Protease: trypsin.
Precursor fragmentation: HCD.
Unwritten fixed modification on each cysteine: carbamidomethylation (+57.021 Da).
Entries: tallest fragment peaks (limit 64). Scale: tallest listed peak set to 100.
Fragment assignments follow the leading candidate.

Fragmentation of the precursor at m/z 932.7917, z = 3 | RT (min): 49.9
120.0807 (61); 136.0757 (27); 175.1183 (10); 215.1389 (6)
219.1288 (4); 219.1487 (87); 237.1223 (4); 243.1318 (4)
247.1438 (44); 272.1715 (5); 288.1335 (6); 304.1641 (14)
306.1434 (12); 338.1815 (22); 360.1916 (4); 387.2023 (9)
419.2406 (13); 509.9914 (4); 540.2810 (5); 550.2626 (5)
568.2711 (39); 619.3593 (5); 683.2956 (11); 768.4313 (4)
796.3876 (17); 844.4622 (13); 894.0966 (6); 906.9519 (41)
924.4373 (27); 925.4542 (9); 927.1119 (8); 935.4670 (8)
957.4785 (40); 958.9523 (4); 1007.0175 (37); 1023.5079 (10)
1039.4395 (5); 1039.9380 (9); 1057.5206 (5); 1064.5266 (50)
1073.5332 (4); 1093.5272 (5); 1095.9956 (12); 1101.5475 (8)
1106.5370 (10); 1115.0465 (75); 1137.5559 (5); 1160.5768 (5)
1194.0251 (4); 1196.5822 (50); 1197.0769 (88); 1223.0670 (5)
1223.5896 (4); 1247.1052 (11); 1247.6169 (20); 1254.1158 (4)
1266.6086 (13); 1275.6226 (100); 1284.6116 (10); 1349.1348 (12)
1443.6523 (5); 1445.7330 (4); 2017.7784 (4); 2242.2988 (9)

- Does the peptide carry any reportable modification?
  Nope.

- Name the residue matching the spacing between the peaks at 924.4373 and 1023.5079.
  The match is valine (V): gap 99.0706, residue mass 99.0684.

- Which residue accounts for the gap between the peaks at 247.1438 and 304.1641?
  Observed difference: 57.0203. Matching residue: glycine (G). Residue mass: 57.0215.

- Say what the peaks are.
  175.1183 y1 +R; 338.1815 y2 +Y; 683.2956 y5 +DTE; 796.3876 y6 +L; 924.4373 y7 +Q; 1023.5079 y8 +V; 1137.5559 y9 +N; 1284.6116 y10 +F; 906.9519 y14(2+); 957.4785 y15(2+) +T; 1007.0175 y16(2+) +V; 1064.5266 y17(2+) +D; 1196.5822 y19(2+) +YT; 1247.1052 y20(2+) +T; 1275.6226 y21(2+) +G; 1349.1348 y22(2+) +F; 247.1438 b2 +VF; 304.1641 b3 +G; 568.2711 b5 +TY; 1057.5206 b18(2+); 1115.0465 b19(2+) +D; 1266.6086 y10-H2O; 387.2023 b4-H2O; 550.2626 b5-H2O; 1106.5370 b19-NH3(2+); 219.1487 a2; 540.2810 a5; 927.1119 prec-NH3(3+); 288.1335 internal FGT-H2O; 306.1434 internal FGT; 120.0807 imm. F; 136.0757 imm. Y; 1197.0769 y19(2+) iso1; 1247.6169 y20(2+) iso1

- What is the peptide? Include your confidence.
  VFGTYTDVTPRQFFNVQLDTEYR 99%

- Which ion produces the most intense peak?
  m/z 1275.6226 corresponds to y21(2+), i.e. the last 21 residues (GTYTDVTPRQFFNVQLDTEYR), charge 2+.

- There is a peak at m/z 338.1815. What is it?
  The signal at m/z 338.1815 is annotated y2: the last 2 residues (YR), charge 1+.